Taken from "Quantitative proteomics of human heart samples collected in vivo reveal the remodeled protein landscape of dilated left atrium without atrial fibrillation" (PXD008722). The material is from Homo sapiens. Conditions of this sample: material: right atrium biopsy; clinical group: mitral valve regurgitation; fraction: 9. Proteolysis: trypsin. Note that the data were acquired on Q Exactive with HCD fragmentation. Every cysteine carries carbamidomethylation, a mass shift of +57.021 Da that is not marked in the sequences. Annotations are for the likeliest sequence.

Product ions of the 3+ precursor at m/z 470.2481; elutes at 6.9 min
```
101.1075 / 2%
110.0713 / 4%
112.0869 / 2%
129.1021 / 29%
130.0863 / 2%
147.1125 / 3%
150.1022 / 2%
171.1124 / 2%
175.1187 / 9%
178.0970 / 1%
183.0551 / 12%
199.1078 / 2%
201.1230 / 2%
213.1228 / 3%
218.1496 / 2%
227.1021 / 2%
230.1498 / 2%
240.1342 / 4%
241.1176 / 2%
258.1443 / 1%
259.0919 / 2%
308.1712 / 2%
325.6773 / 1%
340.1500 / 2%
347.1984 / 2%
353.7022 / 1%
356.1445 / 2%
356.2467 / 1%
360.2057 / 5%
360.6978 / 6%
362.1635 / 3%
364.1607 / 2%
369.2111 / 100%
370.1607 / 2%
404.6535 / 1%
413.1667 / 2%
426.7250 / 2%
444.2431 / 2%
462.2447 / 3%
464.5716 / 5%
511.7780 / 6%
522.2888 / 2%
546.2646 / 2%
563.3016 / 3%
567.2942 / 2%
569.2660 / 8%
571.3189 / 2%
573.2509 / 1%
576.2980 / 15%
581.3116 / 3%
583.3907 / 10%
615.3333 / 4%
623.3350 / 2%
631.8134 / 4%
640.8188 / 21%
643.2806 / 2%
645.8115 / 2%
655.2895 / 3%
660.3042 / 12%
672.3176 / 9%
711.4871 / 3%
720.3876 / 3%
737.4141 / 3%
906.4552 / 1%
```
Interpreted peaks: 175.1187 [y1]; 737.4141 [y6]; 369.2111 [y6^2]; 426.7250 [y7^2]; 462.2447 [y8^2]; 511.7780 [y9^2]; 576.2980 [y10^2]; 640.8188 [y11^2]; 258.1443 [b2]; 672.3176 [b6]; 522.2888 [y4-NH3]; 623.3350 [y5-NH3]; 720.3876 [y6-NH3]; 360.2057 [y6-H2O^2]; 360.6978 [y6-NH3^2]; 906.4552 [y8-NH3]; 567.2942 [y10-H2O^2]; 631.8134 [y11-H2O^2]; 240.1342 [b2-H2O]; 241.1176 [b2-NH3]; 370.1607 [b3-NH3]; 655.2895 [b6-NH3]; 101.1075 [a1]; 230.1498 [a2]; 464.5716 [parent-NH3^3]; 171.1124 [internal VA]; 199.1078 [internal PT]; 259.0919 [internal EE]; 563.3016 [internal PTAHR]; 110.0713 [imm H]; 112.0869 [imm R-NH3]
Shortlist:
1. KEEVADPTAHRR (0.99)
Modifications: none
Molecular formula: C58H97N21O20
Calculated mass: 1407.7219 Da
Precursor mass error: +0.4 ppm
Backbone bonds with an ion: 7 of 11
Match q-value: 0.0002
Taxon: Homo sapiens
Order not fixed by the main ion series: P7-R11